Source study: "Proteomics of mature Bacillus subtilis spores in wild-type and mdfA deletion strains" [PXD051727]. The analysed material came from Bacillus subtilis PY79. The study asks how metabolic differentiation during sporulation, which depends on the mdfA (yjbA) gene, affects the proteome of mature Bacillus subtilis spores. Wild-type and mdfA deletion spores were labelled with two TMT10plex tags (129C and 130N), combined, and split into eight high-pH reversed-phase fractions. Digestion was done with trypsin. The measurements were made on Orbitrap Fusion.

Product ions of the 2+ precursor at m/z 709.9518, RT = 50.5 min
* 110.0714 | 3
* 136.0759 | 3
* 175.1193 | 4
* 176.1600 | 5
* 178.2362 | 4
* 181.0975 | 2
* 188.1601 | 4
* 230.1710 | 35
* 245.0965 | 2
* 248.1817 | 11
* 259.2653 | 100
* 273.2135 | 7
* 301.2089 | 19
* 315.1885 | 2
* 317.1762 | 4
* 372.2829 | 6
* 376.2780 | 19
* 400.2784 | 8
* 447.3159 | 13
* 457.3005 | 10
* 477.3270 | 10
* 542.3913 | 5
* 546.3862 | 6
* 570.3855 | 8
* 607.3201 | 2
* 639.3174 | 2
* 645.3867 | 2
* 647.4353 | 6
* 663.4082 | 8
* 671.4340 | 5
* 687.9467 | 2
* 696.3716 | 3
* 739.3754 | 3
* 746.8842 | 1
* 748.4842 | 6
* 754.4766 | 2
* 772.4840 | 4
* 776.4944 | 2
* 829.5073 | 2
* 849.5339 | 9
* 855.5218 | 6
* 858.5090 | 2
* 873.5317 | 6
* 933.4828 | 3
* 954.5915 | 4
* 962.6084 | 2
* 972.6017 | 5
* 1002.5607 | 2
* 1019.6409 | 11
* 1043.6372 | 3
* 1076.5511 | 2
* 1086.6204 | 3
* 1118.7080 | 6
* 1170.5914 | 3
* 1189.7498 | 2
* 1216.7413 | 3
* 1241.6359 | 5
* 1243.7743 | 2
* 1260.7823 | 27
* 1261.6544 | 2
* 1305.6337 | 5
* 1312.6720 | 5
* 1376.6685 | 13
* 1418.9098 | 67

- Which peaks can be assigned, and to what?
    1418.9098 p
  230.1710 cleaved tag
  376.2780 y1
  301.2089 b1
  447.3159 y2
  1019.6409 y8
  457.3005 b3
  849.5339 y6
  570.3855 b4
  400.2784 b2
  273.2135 a1
  855.5218 b7-H2O
  873.5317 b7
  546.3862 y3
  647.4353 y4
  1118.7080 y9
  748.4842 y5
  372.2829 a2
  671.4340 b5
  972.6017 b8
  542.3913 a4
  954.5915 b8-H2O
  772.4840 b6
  1043.6372 b9
  754.4766 b6-H2O
  962.6084 y7

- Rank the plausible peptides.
  #1 (+229.16)-AVGLTTTVAK(+229.16) (near certain)

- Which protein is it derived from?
  Putative TrmH family tRNA/rRNA methyltransferase YacO (yacO, Q06753), residues 133 to 142.